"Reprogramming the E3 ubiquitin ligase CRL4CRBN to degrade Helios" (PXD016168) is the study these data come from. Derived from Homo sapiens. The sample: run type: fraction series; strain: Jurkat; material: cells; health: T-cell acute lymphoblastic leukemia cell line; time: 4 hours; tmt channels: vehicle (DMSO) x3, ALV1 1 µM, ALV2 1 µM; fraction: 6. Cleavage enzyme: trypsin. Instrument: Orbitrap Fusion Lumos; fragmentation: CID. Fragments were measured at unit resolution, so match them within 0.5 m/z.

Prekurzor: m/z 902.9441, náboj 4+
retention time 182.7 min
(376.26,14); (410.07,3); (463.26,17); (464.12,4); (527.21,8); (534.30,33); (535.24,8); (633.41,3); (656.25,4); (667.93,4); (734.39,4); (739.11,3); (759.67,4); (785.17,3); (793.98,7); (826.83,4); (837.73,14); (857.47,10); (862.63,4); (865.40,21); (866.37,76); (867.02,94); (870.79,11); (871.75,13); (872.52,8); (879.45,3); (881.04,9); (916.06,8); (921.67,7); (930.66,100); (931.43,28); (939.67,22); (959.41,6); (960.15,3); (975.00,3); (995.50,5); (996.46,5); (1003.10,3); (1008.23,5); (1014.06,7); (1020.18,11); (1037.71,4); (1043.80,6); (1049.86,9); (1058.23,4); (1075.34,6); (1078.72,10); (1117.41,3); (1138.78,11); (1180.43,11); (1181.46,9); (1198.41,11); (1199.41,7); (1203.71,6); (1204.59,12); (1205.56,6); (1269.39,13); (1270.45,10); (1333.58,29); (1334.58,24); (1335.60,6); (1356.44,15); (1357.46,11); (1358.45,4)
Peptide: [TMT6plex]-ELFDMPLEEPSSSSVPSAPEEEEETVASK[TMT6plex]
Assignment confidence: 0.99
Modifications: a TMT 6/10/11-plex tag on the N-terminus and a TMT 6/10/11-plex tag on K29; Calculated monoisotopic mass: 3607.7381 Da; Error: +2.6 ppm; Intensity explained: 52%; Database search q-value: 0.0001; Neutral mass: 3607.747 Da; Residues the ladder does not order: E1-M5, P6-E8, P10-S12, P16-E20, E21-T25
What each peak is:
| m/z | ion |
|---|---|
| 376.26 | y1+ |
| 463.26 | y2+ |
| 464.12 | y2+ M+1 |
| 534.30 | y3+ |
| 535.24 | y3+ M+1 |
| 633.41 | y4+ |
| 857.47 | y14-H2O++ |
| 865.40 | b5+ |
| 866.37 | y14++ |
| 881.04 | b14-H2O++ |
| 916.06 | y15++ |
| 930.66 | b15-H2O++ |
| 939.67 | b15++ |
| 959.41 | y16++ |
| 1003.10 | y17++ |
| 1138.78 | y20++ |
| 1180.43 | b20++ |
| 1204.59 | b8+ |
| 1205.56 | b8+ M+1 |
| 1333.58 | b9+ |
| 1334.58 | b9+ M+1 |